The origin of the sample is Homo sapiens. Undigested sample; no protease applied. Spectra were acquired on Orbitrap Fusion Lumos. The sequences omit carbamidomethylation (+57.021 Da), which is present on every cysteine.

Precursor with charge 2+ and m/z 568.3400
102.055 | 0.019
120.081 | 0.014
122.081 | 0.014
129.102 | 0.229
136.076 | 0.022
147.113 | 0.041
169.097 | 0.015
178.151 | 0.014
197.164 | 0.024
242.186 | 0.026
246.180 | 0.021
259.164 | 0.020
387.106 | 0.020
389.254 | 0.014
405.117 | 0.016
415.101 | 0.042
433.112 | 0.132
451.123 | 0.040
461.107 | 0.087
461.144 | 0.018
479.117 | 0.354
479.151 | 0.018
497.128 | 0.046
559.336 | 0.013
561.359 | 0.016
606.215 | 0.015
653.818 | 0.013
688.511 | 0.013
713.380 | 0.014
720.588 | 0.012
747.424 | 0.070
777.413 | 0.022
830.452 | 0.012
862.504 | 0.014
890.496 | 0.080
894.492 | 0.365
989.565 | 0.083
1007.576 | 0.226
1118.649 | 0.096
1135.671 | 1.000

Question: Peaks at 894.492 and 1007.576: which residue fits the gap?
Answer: The observed gap, 113.084, agrees with the residue mass of leucine or isoleucine (L/I), 113.084.

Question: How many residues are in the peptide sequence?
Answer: The peptide is 10 residues long.

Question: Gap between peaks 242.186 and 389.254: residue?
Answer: The spacing comes out at 147.068. That corresponds to phenylalanine (F), residue mass 147.068.

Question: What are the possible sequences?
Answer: KLFGETTLVK [99%]

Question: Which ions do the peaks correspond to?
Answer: {"102.055": "imm. E", "120.081": "imm. F", "129.102": "y1-18", "147.113": "y1", "242.186": "b2", "246.180": "y2", "389.254": "b3", "559.336": "precursor-18^2", "561.359": "y5", "747.424": "y7", "777.413": "b7", "862.504": "a8", "890.496": "b8", "894.492": "y8", "989.565": "b9", "1007.576": "y9", "1135.671": "precursor"}

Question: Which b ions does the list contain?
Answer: b2, b3, b7, b8 and b9.

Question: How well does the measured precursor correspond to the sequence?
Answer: The deviation from the calculated m/z of 568.3397 is +0.5 ppm.